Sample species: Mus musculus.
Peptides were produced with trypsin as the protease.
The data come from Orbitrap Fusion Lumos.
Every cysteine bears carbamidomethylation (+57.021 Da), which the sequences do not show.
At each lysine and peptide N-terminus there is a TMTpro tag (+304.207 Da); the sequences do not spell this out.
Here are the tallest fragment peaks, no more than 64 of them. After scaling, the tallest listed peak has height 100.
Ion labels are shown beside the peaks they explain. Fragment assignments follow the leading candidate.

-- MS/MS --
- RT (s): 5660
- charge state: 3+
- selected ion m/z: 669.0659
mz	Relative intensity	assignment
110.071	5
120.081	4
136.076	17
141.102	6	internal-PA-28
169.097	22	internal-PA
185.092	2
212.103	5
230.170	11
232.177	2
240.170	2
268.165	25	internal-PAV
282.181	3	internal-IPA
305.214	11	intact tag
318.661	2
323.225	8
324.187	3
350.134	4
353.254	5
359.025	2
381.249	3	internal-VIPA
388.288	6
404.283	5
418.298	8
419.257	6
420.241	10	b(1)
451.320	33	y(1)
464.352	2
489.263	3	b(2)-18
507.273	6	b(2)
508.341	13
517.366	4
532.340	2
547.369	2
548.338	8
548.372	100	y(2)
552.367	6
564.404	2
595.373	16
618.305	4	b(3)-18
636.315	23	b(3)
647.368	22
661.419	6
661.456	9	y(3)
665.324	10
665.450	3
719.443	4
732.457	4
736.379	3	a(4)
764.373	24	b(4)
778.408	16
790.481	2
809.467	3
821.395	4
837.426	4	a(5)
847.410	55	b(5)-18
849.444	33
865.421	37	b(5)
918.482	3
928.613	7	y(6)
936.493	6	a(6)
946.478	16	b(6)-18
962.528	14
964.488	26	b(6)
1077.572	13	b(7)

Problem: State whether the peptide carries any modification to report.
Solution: No, there is none to report.

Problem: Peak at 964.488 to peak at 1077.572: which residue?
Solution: For a gap of 113.084, the match is leucine or isoleucine (L/I), with residue mass 113.084.

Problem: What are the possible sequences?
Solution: DSEQTVIPAVIPK (near certain)

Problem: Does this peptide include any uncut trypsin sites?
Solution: Zero missed sites.

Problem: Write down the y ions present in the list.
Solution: y1, y2, y3 and y6.

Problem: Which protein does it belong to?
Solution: Serine/threonine-protein kinase WNK1 (Wnk1, P83741), residues 1978 to 1990.